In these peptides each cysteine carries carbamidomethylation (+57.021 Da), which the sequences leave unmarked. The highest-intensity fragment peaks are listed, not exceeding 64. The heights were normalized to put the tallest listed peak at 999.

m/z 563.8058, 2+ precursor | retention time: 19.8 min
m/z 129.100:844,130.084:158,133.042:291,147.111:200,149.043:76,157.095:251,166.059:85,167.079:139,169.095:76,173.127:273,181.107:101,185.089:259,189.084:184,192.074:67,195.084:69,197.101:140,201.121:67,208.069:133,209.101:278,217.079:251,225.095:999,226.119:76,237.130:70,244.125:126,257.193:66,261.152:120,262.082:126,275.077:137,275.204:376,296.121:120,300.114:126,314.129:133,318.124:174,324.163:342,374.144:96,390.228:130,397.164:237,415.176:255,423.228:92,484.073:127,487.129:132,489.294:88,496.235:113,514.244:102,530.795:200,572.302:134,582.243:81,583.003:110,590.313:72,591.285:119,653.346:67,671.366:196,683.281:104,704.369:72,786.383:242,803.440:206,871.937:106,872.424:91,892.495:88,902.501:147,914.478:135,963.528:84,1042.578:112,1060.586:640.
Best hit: SHVVLACVNK (secure)
Molecular formula: C48H83N15O14S; Theoretical neutral mass: 1125.5965 Da; Mass error: +0.5 ppm; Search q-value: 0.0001; Residues the ladder does not order: S1-H2, A6-V8
Fragment matches: 129.100 (y1-H2O); 130.084 (y1-NH3); 133.042 (Imm-C(cam)); 147.111 (y1); 197.101 (a2); 225.095 (b2); 244.125 (y2-NH3); 261.152 (y2); 324.163 (b3); 374.144 (int(CVN)); 423.228 (b4); 591.285 (y5); 704.369 (y6); 803.440 (y7); 902.501 (y8)

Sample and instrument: In terms of species, the sample is from Arabidopsis thaliana. Protein digestion was performed with trypsin. Instrument: Orbitrap Exploris 480 (fragmentation by HCD).